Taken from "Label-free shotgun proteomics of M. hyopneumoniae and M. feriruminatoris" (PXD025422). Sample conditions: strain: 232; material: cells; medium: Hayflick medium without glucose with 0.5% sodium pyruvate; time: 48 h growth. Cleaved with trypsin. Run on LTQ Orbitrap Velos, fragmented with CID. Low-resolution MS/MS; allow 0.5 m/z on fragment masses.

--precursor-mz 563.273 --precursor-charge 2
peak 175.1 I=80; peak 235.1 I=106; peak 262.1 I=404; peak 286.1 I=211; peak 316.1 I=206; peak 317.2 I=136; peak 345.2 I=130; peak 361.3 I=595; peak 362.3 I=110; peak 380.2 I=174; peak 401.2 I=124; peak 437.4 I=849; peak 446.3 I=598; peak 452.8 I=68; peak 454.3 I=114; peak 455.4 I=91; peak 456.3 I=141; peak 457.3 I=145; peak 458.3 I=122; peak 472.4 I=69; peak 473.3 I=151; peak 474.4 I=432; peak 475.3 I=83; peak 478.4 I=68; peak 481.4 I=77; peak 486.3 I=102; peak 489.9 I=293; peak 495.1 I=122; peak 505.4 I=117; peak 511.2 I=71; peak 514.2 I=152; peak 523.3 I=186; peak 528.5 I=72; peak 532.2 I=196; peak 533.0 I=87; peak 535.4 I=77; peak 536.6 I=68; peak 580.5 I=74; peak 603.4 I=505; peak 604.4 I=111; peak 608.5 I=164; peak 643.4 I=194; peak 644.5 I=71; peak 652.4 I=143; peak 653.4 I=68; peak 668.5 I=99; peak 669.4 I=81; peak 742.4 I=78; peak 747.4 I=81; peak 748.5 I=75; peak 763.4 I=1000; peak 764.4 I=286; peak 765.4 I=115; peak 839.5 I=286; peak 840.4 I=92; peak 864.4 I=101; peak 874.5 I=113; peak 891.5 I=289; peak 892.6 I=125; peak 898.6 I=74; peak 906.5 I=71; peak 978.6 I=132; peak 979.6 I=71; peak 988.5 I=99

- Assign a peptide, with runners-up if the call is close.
  FSQC(cam)EIVSR
Assignment confidence: very strong

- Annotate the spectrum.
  {"y6+": 763.4, "y7-H2O++": 437.4, "y7++": 446.3, "y3+": 361.3, "y5+": 603.4, "y4+": 474.4, "y2+": 262.1, "y8++": 489.9, "y7+": 891.5, "y6+ isotope": 764.4, "b4+": 523.3, "y4-NH3+": 457.3, "b5+": 652.4, "y8+": 978.6, "b3-H2O+": 345.2, "y7+ isotope": 892.6, "y7-NH3+": 874.5, "y5+ isotope": 604.4, "y3+ isotope": 362.3, "b2+": 235.1, "b7+": 864.4, "y4+ isotope": 475.3, "b6-H2O+": 747.4, "y1+": 175.1, "y8+ isotope": 979.6, "b5+ isotope": 653.4}

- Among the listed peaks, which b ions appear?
  b2, b4, b5 and b7.

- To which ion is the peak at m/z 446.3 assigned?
  The ion y7++ accounts for m/z 446.3: the last 7 residues (QCEIVSR), charge 2+.

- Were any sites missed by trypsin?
  Missed sites: 0.